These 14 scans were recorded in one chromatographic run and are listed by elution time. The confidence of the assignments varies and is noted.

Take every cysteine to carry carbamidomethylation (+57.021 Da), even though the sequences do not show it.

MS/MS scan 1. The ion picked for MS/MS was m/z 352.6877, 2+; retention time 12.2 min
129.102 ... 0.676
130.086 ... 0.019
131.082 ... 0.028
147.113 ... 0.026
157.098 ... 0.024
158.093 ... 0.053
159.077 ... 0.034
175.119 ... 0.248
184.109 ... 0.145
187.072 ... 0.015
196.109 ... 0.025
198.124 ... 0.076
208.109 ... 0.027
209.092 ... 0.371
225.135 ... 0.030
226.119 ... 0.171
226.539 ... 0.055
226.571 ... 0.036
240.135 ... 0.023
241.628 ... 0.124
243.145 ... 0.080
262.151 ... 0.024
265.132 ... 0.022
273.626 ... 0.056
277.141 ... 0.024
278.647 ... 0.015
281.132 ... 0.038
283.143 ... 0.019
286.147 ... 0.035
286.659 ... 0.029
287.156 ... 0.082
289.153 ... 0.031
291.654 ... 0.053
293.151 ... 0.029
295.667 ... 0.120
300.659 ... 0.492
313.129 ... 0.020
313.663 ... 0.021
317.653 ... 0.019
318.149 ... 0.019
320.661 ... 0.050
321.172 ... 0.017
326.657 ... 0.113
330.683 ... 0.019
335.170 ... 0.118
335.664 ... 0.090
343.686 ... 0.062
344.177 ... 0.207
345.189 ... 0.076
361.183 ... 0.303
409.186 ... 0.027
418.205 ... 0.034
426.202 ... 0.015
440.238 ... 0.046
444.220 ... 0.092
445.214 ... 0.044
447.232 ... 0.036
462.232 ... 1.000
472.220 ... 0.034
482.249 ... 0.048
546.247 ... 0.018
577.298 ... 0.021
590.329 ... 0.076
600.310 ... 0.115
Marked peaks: no assignments
Top hit: not identified
Observed mass: 703.361 Da

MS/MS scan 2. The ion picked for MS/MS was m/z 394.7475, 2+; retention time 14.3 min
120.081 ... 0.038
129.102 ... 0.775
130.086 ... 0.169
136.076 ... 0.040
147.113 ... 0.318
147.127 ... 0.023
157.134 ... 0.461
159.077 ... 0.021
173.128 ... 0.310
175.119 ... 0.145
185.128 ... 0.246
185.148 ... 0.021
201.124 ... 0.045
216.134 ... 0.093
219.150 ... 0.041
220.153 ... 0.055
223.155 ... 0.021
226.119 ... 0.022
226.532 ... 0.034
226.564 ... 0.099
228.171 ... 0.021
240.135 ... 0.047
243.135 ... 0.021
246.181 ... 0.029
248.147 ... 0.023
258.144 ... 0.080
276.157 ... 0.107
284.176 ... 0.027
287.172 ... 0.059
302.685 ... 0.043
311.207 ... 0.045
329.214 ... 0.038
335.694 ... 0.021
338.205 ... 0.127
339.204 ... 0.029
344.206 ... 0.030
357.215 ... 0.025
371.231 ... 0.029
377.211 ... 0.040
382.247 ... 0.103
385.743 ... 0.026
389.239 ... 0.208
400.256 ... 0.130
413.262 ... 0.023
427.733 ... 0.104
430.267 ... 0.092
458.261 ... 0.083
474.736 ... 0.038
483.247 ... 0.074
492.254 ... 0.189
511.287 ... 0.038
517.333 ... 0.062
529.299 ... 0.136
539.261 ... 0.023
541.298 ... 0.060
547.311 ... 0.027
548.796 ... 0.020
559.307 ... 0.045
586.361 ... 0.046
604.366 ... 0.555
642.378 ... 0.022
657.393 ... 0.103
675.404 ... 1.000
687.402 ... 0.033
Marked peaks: {"y1-H2O": 129.102, "y1-NH3": 130.086, "y1": 147.113, "a2": 157.134, "int AS": 159.077, "b2": 185.128, "int SK": 216.134, "int LE": 243.135, "y2-H2O": 258.144, "y2": 276.157, "int ASK": 287.172, "y5 2+": 302.685, "y6 2+": 338.205, "y3-H2O": 371.231, "b4-H2O": 382.247, "precursor-H2O 2+": 385.743, "y3": 389.239, "b4": 400.256, "int SKLE": 458.261, "y4": 517.333, "y5-H2O": 586.361, "y5": 604.366, "b6": 642.378, "y6-H2O": 657.393, "y6": 675.404}
Top hit: IASKLEK
Conf.: 95%
Alternatives: none close
Mass error: +0.1 ppm
Backbone bonds with an ion: 6 of 6
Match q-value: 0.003
Observed mass: 787.480 Da
Order not fixed by the main ion series: none
Further peaks fit a co-eluting peptide: VKEPSVK/2 at m/z 393.74, with b2 228.171, y2 246.181, b3 357.215, y4 430.267, b5 541.298, y5 559.307, y6 687.402

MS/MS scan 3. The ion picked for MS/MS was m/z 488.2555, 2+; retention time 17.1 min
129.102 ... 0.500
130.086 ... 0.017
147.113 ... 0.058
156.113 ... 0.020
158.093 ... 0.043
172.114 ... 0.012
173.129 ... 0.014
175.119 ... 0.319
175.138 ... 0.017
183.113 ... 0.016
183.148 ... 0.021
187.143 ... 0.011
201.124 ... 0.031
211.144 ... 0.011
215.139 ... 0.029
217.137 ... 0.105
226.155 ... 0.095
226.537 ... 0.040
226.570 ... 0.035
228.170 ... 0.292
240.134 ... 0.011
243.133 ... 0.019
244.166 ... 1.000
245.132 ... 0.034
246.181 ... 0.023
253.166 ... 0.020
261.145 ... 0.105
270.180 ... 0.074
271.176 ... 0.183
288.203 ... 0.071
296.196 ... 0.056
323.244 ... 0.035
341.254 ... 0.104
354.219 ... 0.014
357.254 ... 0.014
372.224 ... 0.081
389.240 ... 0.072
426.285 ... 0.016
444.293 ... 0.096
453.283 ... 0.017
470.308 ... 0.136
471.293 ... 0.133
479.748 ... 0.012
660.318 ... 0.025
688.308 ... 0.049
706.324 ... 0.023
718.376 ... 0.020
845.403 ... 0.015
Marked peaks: {"y1-NH3": 158.093, "y1": 175.119, "b2-NH3": 253.166, "y2-NH3": 271.176, "y2": 288.203, "precursor-NH3 2+": 479.748, "a5": 660.318, "b5": 688.308, "y5": 706.324, "y6-NH3": 845.403}
Top hit: LRECEIR
Conf.: 35%
Alternatives: other - 65%
Observed mass: 974.496 Da

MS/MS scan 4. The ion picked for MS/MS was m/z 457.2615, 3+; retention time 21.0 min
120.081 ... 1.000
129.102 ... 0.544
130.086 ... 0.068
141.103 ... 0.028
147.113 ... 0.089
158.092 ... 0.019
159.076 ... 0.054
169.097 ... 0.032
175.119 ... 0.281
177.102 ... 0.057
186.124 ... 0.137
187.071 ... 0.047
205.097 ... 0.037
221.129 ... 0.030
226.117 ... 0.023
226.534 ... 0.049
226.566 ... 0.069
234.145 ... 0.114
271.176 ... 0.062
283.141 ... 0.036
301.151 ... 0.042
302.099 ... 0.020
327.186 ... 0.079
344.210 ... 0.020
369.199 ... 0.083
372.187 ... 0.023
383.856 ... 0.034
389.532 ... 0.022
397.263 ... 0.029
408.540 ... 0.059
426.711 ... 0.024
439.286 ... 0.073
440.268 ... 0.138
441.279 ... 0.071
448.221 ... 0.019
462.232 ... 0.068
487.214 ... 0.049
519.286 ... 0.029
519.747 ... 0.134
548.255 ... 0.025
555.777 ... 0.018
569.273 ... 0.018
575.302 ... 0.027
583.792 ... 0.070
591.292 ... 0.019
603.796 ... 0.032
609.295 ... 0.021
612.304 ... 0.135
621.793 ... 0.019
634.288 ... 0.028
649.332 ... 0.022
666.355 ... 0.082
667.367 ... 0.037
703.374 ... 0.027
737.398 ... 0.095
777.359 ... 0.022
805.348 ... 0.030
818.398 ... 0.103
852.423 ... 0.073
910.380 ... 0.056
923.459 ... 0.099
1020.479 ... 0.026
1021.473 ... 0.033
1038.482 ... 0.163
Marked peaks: no assignments
Top hit: unknown
Observed mass: 1368.763 Da
Several fragments fit a peptide of similar m/z: FGKDADAFRESK/3 at m/z 457.56, with y1 147.113, b2 205.097, y2 234.145, b4 448.221, y4 519.286, y5 666.355, y6 737.398, y7 852.423, y8 923.459, y9 1038.482

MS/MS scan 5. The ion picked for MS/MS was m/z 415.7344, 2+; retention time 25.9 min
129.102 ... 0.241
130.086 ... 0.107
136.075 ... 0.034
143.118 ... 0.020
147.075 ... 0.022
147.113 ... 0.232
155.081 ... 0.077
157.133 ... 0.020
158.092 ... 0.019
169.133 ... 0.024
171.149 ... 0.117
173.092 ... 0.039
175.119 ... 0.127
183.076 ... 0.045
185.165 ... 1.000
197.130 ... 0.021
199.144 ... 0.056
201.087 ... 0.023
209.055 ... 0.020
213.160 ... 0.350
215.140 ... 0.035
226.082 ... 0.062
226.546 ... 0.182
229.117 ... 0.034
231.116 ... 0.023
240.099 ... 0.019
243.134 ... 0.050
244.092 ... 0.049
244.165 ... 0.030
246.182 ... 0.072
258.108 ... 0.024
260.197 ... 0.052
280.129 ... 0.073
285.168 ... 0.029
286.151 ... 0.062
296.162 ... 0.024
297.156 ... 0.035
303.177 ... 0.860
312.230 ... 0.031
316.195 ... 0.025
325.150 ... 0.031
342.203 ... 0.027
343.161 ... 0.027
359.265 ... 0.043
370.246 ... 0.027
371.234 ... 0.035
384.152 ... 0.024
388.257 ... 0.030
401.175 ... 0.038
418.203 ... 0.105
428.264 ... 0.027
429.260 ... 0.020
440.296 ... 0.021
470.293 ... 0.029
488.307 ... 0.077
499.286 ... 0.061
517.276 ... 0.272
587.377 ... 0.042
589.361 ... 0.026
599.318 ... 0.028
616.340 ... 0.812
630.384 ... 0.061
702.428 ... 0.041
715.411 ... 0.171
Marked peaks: {"y1-H2O": 129.102, "y1-NH3": 130.086, "y1": 147.113, "b2-H2O": 226.082, "b2": 244.092, "y2": 246.182, "b3-H2O": 325.150, "b3": 343.161, "y3": 359.265, "y4-H2O": 470.293, "y4": 488.307, "y5": 587.377}
Top hit: ENVEIVK
Conf.: 85%
Alternatives: other - 15%
Mass error: -0.3 ppm
Backbone bonds with an ion: 5 of 6
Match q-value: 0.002
Observed mass: 829.454 Da
Order not fixed by the main ion series: E1-N2

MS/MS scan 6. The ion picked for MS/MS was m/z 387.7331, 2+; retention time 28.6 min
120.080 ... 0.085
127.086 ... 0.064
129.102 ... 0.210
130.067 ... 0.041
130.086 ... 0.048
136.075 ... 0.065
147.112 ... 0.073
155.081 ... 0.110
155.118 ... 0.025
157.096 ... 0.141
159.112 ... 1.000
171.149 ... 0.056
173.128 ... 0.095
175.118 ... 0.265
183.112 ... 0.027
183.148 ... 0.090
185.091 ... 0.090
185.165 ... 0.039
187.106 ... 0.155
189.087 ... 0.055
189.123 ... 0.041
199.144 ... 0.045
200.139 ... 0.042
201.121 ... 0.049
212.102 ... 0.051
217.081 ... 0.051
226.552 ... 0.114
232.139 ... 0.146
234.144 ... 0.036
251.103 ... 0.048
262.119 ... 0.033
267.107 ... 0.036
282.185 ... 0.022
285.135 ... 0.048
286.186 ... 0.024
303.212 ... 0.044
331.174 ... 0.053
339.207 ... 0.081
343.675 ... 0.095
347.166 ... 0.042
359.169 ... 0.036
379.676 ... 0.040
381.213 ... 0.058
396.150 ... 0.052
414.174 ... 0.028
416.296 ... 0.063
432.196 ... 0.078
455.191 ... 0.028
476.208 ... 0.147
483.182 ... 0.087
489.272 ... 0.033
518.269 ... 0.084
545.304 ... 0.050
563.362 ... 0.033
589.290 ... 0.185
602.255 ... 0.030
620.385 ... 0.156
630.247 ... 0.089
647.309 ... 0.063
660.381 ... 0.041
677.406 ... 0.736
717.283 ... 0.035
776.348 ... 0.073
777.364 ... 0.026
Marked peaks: no assignments
Top hit: unidentified
Observed mass: 773.452 Da

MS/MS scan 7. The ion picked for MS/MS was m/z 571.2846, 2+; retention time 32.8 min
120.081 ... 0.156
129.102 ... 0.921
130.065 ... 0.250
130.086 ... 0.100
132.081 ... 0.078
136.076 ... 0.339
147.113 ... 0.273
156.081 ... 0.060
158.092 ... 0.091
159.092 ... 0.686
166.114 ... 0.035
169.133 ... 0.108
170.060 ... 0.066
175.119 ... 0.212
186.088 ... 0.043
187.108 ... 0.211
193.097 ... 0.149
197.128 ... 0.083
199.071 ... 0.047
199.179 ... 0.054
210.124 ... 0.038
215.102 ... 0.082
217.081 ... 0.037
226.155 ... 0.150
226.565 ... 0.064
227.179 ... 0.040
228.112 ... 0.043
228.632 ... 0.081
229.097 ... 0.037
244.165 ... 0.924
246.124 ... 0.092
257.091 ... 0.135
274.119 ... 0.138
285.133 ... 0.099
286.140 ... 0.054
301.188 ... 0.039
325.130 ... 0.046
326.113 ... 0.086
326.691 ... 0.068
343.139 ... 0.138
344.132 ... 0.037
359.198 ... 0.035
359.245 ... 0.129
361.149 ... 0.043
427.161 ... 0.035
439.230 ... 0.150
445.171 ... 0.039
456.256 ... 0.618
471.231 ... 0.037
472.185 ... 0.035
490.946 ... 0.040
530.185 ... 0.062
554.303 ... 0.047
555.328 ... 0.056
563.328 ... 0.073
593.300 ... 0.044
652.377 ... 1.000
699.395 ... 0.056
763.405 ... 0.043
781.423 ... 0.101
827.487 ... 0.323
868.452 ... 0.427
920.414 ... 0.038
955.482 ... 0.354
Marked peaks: no assignments
Top hit: none found
Observed mass: 1140.555 Da

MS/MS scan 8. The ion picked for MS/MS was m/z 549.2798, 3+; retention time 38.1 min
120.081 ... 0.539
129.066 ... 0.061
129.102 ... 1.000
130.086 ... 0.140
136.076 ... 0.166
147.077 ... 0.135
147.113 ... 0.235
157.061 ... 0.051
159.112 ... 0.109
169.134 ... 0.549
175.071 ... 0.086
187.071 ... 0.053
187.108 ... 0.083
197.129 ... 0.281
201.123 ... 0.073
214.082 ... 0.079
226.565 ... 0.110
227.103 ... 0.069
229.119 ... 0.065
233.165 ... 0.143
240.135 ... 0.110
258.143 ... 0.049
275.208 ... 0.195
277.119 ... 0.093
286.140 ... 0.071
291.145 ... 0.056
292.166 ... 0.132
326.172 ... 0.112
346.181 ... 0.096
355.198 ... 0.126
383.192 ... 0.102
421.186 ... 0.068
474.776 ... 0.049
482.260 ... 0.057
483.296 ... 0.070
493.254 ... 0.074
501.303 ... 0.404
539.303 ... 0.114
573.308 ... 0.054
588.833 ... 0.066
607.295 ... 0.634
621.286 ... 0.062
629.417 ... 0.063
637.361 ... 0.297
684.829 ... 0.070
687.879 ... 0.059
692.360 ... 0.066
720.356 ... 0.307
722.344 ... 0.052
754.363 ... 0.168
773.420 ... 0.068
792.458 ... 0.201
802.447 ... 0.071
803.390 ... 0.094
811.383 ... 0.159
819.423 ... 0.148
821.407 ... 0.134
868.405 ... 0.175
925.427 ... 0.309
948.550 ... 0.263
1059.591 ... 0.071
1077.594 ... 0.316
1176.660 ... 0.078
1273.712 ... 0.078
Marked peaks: {"imm F": 120.081, "y1-H2O": 129.102, "y1-NH3": 130.086, "imm Y": 136.076, "y1": 147.113, "a2": 233.165, "y2": 275.208, "y11-NH3 2+": 684.829}
Top hit: FLQDWESYKSSKK
Conf.: 40%
Alternatives: other - 60%
Observed mass: 1644.818 Da

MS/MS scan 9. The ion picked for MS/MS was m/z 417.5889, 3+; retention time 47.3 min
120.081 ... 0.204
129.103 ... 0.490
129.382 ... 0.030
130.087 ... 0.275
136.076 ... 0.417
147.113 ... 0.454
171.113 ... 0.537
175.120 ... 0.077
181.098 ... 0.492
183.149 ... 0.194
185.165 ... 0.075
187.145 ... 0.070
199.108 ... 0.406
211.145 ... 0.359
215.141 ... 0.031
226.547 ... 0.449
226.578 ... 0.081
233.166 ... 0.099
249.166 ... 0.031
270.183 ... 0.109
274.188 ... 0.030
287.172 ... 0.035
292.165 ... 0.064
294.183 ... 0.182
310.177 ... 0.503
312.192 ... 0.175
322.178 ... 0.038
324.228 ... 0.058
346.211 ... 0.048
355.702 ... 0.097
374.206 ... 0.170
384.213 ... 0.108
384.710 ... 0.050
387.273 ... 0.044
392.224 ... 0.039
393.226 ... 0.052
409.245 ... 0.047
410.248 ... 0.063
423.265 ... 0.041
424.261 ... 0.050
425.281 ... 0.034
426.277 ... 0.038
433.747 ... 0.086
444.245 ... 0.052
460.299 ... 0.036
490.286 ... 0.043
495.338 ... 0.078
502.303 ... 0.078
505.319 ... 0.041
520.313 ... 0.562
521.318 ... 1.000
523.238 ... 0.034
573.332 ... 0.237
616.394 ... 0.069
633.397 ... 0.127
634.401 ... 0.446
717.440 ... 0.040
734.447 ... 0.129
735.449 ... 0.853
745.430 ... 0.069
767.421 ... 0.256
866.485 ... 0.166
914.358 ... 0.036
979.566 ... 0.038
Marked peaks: no assignments
Top hit: no confident match
Observed mass: 1249.745 Da
Several fragments fit a peptide of similar m/z: IGVIVGHADIVR/3 at m/z 416.92, with b2 171.113, y1 175.120, b3 270.183, y2 274.188, y3 387.273, y5 573.332, y7 767.421, y8 866.485, y9 979.566

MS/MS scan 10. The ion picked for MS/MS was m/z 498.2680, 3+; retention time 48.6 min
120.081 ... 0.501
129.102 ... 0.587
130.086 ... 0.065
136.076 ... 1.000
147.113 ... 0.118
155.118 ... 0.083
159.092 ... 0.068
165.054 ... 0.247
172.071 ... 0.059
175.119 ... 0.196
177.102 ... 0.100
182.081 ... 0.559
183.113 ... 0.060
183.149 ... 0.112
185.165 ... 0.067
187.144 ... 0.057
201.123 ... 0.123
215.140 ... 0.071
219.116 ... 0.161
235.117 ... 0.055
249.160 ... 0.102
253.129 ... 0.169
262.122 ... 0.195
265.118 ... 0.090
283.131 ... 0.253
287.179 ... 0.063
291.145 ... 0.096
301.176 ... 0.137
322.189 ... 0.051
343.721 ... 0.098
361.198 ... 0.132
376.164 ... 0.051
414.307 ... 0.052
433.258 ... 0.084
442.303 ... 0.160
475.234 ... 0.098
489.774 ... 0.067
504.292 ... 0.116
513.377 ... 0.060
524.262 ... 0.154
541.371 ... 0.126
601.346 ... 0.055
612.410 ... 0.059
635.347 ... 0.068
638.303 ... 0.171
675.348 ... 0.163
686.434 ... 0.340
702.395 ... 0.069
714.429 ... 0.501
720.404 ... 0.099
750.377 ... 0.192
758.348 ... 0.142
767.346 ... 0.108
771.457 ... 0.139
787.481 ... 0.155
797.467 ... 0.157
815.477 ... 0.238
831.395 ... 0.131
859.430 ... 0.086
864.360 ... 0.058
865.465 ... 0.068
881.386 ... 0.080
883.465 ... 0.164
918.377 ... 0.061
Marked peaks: no assignments
Top hit: none found
Observed mass: 1491.782 Da

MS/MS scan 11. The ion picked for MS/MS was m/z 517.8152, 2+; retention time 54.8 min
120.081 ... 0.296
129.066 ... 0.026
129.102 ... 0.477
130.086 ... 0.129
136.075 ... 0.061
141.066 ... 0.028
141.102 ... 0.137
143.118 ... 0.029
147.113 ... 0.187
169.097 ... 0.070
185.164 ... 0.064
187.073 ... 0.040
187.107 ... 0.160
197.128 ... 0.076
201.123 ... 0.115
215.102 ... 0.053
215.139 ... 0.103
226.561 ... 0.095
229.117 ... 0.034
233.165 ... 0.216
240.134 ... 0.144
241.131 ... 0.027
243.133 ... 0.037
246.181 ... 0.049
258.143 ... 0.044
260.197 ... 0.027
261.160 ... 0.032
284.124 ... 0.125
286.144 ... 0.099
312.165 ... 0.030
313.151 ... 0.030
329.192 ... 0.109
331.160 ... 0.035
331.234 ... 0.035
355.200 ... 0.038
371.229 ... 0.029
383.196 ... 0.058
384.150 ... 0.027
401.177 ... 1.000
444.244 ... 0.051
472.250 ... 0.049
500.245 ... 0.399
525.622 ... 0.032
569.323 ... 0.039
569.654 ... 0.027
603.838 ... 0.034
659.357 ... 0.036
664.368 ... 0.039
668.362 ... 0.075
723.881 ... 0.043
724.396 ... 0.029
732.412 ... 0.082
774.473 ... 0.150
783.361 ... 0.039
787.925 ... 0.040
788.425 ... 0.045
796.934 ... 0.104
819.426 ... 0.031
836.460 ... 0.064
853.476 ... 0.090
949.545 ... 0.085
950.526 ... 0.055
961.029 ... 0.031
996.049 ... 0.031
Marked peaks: {"imm F": 120.081, "y1-H2O": 129.102, "y1-NH3": 130.086, "y1": 147.113, "y2-NH3": 201.123, "a2": 233.165, "b2": 261.160, "y3": 331.234, "y8": 774.473}
Top hit: FISGSVIIAK
Conf.: 30%
Alternatives: other - 70%
Observed mass: 1033.616 Da

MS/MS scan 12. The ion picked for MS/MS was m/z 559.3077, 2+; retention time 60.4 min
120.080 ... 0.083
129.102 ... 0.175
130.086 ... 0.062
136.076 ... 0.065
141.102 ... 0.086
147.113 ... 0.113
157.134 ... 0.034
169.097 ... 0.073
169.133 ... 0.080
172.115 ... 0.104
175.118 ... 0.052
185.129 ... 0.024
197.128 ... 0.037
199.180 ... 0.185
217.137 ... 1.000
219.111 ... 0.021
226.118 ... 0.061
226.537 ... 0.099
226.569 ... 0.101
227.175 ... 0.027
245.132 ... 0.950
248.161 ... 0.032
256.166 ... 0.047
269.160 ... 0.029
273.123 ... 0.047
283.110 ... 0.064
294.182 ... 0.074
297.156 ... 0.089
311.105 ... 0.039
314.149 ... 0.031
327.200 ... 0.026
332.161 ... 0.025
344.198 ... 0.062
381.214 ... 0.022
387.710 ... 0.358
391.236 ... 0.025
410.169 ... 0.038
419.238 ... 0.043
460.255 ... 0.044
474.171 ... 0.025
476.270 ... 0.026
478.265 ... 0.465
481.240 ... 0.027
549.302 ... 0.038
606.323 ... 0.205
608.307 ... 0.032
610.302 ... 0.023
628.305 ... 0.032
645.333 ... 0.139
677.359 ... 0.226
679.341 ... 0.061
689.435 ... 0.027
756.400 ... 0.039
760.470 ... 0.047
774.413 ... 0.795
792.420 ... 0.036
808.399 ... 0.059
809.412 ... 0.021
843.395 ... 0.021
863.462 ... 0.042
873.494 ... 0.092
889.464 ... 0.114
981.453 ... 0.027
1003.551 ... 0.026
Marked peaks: no assignments
Top hit: none found
Observed mass: 1116.601 Da
Several fragments fit a peptide of similar m/z: AAIALAAGADFK/2 at m/z 559.81, with y1 147.113, b3 256.166, y2 294.182, b4 327.200, y6 608.307, y7 679.341, y8 792.420, y9 863.462

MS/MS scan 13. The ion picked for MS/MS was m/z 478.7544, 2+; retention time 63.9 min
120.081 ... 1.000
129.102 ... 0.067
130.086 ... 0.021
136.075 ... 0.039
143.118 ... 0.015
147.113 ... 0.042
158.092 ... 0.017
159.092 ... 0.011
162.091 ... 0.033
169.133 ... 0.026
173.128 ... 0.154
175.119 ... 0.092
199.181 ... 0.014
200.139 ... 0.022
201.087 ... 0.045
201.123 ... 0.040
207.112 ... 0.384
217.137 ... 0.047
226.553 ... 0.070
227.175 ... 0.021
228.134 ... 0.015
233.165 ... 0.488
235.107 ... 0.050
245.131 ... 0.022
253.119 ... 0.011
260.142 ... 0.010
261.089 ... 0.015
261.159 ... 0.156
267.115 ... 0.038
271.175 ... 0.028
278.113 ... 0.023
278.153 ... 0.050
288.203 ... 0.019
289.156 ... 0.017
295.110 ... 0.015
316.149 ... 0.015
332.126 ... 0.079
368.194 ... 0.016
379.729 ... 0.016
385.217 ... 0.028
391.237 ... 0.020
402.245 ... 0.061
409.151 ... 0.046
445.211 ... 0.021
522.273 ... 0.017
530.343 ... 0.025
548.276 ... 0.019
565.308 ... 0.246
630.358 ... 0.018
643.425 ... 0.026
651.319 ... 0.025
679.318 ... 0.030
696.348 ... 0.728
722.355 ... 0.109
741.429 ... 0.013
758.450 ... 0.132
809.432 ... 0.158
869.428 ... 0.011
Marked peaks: {"imm F": 120.081, "imm Y": 136.075, "y1-NH3": 158.092, "y1": 175.119, "int NI-CO": 200.139, "int LM-CO": 217.137, "int NI": 228.134, "a2": 233.165, "int LM": 245.131, "b2": 261.159, "int MY-CO": 267.115, "y2-NH3": 271.175, "int YN": 278.113, "y2": 288.203, "int MY": 295.110, "y3-NH3": 385.217, "y3": 402.245, "int MYN": 409.151, "y4-NH3": 548.276, "y4": 565.308, "y5-NH3": 679.318, "y5": 696.348, "y6": 809.432}
Top hit: FLMYNIR
Conf.: 98%
Alternatives: none close
Mass error: -0.7 ppm
Backbone bonds with an ion: 6 of 6
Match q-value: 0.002
Observed mass: 955.494 Da
Order not fixed by the main ion series: none
Further peaks fit a co-eluting peptide: SFAEMIMK/2 at m/z 478.73, with y1 147.113, b2 235.107, y2 278.153, y3 391.237, y4 522.273, y5 651.319, y6 722.355, y7 869.428

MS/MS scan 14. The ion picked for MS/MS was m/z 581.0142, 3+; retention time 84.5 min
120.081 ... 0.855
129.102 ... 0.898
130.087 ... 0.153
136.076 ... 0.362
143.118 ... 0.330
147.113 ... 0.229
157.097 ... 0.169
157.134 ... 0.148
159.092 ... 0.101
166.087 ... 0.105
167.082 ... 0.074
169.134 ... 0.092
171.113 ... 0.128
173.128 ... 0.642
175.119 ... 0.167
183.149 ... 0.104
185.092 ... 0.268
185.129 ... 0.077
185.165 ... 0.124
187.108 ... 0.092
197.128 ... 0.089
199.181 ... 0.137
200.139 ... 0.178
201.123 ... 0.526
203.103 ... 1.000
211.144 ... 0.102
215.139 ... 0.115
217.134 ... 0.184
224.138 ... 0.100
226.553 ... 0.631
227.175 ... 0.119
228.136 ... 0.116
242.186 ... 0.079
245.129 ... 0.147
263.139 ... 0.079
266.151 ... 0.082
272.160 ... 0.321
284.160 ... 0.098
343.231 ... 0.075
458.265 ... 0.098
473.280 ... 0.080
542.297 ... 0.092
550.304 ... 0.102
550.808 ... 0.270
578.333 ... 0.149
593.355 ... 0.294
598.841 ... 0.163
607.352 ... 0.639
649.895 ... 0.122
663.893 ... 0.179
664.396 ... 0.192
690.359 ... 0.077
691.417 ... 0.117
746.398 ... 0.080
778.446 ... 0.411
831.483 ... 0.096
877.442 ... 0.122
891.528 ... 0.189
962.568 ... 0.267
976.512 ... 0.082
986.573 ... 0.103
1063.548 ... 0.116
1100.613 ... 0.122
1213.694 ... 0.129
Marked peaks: no assignments
Top hit: unidentified
Observed mass: 1740.021 Da

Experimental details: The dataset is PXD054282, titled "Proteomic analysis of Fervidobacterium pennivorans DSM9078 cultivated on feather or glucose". The analysed material came from Fervidobacterium pennivorans DSM 9078. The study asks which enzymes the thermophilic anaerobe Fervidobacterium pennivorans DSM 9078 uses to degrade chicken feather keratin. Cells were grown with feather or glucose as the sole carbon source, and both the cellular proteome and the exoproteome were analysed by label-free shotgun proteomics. Recorded for this sample: strain: DSM 9078; genome: CP003260. Peptides were generated by digestion with trypsin. Instrument: Orbitrap Exploris 480.